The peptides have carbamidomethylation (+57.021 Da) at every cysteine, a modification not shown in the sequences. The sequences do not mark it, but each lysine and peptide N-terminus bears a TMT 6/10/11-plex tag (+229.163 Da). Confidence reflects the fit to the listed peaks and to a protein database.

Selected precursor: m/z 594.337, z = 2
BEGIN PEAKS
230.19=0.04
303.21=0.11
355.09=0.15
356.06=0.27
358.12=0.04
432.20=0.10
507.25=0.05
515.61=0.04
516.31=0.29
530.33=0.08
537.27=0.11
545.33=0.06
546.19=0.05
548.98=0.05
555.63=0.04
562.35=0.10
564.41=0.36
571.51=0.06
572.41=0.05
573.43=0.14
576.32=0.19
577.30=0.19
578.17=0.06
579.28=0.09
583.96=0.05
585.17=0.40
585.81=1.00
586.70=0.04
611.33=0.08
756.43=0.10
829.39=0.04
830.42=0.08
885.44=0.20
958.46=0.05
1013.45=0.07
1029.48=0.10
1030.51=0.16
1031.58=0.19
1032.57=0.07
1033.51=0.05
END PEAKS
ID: QLREEQR 60%
Measured neutral mass: 1186.659 Da
Peak annotations:
mz,ion
303.21,y2
358.12,b1
432.20,y3
507.25,b6++
585.81,parent-H2O++
756.43,b4
830.42,y6
885.44,b5
1013.45,b6

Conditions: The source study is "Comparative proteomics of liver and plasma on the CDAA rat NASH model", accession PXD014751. The sample comes from Rattus norvegicus. The sample: strain: Han Wistar (RjHan:WI); time: 12 weeks on diet; diet: CDAA and CSAA animals mixed in one TMT plex. The digest was prepared with trypsin. The peptide ions were fragmented by CID; the mass spectrometer was Orbitrap Fusion Lumos. Fragment m/z values are accurate only to about 0.5.